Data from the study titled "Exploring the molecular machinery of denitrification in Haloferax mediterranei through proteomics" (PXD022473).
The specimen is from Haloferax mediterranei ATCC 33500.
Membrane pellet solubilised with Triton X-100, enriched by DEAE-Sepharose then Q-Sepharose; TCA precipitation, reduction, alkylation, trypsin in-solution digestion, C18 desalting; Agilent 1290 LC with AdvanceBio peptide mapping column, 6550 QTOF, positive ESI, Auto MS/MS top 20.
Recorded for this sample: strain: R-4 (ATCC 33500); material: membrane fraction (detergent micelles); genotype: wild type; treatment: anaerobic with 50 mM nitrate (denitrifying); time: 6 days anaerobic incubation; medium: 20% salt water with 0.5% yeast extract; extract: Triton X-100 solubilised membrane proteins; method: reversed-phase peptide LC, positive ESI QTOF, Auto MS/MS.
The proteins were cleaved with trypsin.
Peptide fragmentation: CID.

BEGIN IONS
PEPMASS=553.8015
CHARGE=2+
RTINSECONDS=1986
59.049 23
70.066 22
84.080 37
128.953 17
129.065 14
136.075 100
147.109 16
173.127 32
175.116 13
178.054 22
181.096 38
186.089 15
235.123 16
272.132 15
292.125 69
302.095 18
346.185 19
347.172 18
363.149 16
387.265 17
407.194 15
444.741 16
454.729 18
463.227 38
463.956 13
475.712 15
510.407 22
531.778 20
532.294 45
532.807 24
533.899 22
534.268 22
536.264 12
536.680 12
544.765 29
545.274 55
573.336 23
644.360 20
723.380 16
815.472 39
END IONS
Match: YQK(carb)AGEVLR, very likely, 90%
Modified residues: carbamylation on K3
Monoisotopic mass: 1105.5880 Da
Explained intensity: 39%
Cleavages seen: 5 of 8
Organism: Haloferax mediterranei
Matched peaks: {"immonium Y": 136.075, "y1": 175.116, "b2": 292.125, "y3": 387.265, "b3": 463.227, "b4": 534.268, "parent-NH3 2+": 545.274, "y5": 573.336, "y6": 644.360, "y7": 815.472}